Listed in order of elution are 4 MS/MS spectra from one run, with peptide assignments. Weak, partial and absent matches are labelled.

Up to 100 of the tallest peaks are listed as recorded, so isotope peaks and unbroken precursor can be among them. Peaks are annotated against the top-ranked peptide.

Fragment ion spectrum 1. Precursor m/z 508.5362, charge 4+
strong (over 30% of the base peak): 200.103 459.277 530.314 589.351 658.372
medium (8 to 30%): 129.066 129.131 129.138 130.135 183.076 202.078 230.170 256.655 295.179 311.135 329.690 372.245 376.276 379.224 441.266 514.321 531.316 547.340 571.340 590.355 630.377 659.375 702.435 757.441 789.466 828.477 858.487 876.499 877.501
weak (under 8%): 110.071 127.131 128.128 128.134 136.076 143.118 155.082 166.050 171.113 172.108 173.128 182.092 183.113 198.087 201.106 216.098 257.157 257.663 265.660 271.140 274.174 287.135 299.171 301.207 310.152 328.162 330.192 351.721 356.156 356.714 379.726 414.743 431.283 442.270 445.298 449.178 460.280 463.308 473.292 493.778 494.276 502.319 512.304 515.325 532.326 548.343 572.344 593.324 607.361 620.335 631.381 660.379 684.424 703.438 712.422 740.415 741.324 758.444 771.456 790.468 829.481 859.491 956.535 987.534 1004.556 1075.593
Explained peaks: no assignments
What it could be: not identified
Neutral mass: 2030.116 Da

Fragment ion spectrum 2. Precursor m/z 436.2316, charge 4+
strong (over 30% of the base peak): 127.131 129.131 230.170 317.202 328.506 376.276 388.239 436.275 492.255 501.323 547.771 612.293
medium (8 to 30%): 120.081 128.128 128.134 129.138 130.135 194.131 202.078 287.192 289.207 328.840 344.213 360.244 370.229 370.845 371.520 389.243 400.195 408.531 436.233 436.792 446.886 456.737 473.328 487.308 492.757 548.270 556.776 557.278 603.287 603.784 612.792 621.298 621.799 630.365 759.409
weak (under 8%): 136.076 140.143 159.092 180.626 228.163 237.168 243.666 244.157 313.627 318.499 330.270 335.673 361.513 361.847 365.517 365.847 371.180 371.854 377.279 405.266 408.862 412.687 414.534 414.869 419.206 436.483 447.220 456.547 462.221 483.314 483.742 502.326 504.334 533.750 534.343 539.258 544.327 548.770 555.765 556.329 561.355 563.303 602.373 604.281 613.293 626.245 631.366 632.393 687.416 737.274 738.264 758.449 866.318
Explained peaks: 376.276: y(1); 504.334: y(2); 561.355: y(3); 632.393: y(4); 400.195: y(5)++; 456.737: y(6)++; 492.255: y(7)++; 556.776: y(8)++; 621.298: y(9)++; 287.192: b(1); 388.239: b(2); 501.323: b(3); 630.365: b(4); 759.409: b(5); 487.308: y(2)-NH3; 244.157: y(2)-NH3++; 544.327: y(3)-NH3; 483.742: y(7)-NH3++; 547.771: y(8)-H2O++; 612.293: y(9)-H2O++; 370.229: b(2)-H2O; 483.314: b(3)-H2O; 360.244: a(2); 473.328: a(3); 602.373: a(4); 436.233: prec++++; 230.170: cleaved tag; 127.131: reporter; 128.128: reporter; 128.134: reporter; 129.131: reporter; 129.138: reporter; 130.135: reporter; 377.279: y(1) M+1; 389.243: b(2) M+1; 436.483: prec++++ M+1; 492.757: y(7)++ M+1; 502.326: b(3) M+1; 548.270: y(8)-H2O++ M+1; 548.770: y(8)-H2O++ M+2; 557.278: y(8)++ M+1; 612.792: y(9)-H2O++ M+1; 613.293: y(9)-H2O++ M+2; 621.799: y(9)++ M+1; 631.366: b(4) M+1
What it could be:
1) (+229.16)-GTIEEAIEAGQK(+229.16), carrying a calcium ion in place of two protons (+37.947 Da) at an undetermined site (very likely)
Neutral mass: 1740.897 Da

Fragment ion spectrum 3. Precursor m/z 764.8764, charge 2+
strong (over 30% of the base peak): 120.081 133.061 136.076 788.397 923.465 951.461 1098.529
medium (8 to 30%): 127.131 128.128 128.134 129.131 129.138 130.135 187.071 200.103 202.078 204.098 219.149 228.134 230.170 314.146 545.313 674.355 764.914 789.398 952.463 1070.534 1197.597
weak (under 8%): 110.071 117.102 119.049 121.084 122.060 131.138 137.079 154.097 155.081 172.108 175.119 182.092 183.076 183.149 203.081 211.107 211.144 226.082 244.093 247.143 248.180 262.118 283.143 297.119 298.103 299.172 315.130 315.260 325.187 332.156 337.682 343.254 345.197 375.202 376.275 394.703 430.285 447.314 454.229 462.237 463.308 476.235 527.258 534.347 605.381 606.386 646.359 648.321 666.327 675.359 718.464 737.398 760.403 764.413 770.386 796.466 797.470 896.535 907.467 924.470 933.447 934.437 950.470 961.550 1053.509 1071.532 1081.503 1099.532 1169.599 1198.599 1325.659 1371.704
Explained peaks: 133.061: y(1); 204.098: y(2); 332.156: y(3); 343.254: b(1); 430.285: b(2); 545.313: b(3); 674.355: b(4); 788.397: b(5); 951.461: b(6); 1098.529: b(7); 1197.597: b(8); 1325.659: b(9); 187.071: y(2)-NH3; 314.146: y(3)-H2O; 315.130: y(3)-NH3; 770.386: b(5)-H2O; 933.447: b(6)-H2O; 934.437: b(6)-NH3; 1081.503: b(7)-NH3; 315.260: a(1); 646.359: a(4); 760.403: a(5); 923.465: a(6); 1070.534: a(7); 1169.599: a(8); 172.108: int. QA-CO; 200.103: int. QA; 219.149: int. FV-CO; 226.082: int. EN-H2O; 228.134: int. VQ; 244.093: int. EN; 247.143: int. FV; 299.172: int. VQA; 375.202: int. FVQ; 120.081: immonium F; 136.076: immonium Y; 230.170: cleaved tag; 127.131: reporter; 128.128: reporter; 128.134: reporter; 129.131: reporter; 129.138: reporter; 130.135: reporter; 131.138: reporter; 121.084: immonium F M+1; 137.079: immonium Y M+1; 675.359: b(4) M+1; 789.398: b(5) M+1; 924.470: a(6) M+1; 952.463: b(6) M+1; 1071.532: a(7) M+1; 1099.532: b(7) M+1; 1198.599: b(8) M+1
What it could be:
1) (+229.16)-LSDENYFVQAN (near certain)
Matched intensity: 84%
Neutral mass: 1527.738 Da

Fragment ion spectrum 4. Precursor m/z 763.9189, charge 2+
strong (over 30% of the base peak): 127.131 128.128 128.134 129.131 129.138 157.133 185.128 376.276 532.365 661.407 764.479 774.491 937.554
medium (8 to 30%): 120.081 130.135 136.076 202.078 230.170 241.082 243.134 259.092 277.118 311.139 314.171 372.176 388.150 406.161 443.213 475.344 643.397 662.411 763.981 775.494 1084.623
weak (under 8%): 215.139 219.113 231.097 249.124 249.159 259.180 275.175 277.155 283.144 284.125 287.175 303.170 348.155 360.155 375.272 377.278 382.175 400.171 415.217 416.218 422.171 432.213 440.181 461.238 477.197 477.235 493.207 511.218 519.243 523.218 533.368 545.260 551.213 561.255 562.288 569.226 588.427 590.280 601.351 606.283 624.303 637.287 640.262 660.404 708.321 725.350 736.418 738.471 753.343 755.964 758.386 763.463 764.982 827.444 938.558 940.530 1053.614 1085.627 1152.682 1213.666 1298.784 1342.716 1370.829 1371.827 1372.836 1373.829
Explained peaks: 376.276: y(1); 475.344: y(2); 532.365: y(3); 661.407: y(4); 774.491: y(5); 937.554: y(6); 1084.623: y(7); 1213.666: y(8); 1342.716: y(9); 185.128: b(2); 314.171: b(3); 443.213: b(4); 590.280: b(5); 753.343: b(6); 643.397: y(4)-H2O; 157.133: a(2); 415.217: a(4); 562.288: a(5); 725.350: a(6); 215.139: int. LE-CO; 231.097: int. EE-CO; 241.082: int. EE-H2O; 243.134: int. LE; 249.124: int. EF-CO; 249.159: int. YI-CO; 259.092: int. EE; 277.118: int. EF; 277.155: int. YI; 283.144: int. FY-CO; 311.139: int. FY; 372.176: int. LEE; 388.150: int. EEF-H2O; 406.161: int. EEF; 422.171: int. EFY-H2O; 440.181: int. EFY; 519.243: int. LEEF; 569.226: int. EEFY; 120.081: immonium F; 136.076: immonium Y; 230.170: cleaved tag; 127.131: reporter; 128.128: reporter; 128.134: reporter; 129.131: reporter; 129.138: reporter; 130.135: reporter; 377.278: y(1) M+1; 533.368: y(3) M+1; 662.411: y(4) M+1; 775.494: y(5) M+1; 938.558: y(6) M+1; 1085.627: y(7) M+1
What it could be:
1) ALEEFYIEGVK(+229.16) (near certain)
Matched intensity: 83%
Neutral mass: 1525.823 Da

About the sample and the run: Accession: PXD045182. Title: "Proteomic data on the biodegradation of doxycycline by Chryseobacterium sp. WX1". The sample was sourced from Chryseobacterium sp. P567. Sample details: strain: WX1; material: cells; time: 24 h; medium: doxycycline degradation medium. Cleavage enzyme: trypsin. MS instrument: Orbitrap Exploris 480 | fragmentation: HCD.